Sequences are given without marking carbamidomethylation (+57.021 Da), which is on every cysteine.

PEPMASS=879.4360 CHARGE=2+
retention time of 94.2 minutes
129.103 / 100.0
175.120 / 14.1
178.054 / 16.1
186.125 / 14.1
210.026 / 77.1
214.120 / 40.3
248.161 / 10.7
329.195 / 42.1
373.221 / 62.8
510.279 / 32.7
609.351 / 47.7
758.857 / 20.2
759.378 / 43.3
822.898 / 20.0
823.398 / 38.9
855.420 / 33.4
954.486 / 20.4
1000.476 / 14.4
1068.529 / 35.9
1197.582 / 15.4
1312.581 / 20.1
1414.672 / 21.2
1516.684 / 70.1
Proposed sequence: LKGFDENVMDVHPTR
Assignment confidence: 0.99
Chemical formula: C76H120N22O24S
Mass error: +0.5 ppm
Explained intensity: 60%
Backbone bonds with an ion: 11 of 14
Ions assigned: 1516.684 is y13, 373.221 is y3, 609.351 is y5, 214.120 is NV internal, 823.398 is y14 2+ 13C, 1068.529 is y9, 855.420 is y7, 510.279 is y4, 954.486 is y8, 758.857 is y13 2+, 1312.581 is y11, 822.898 is y14 2+, 1197.582 is y10, 186.125 is KG internal, 175.120 is y1

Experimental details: Peptides were generated by digestion with trypsin. Mass spectrometer: Q Exactive.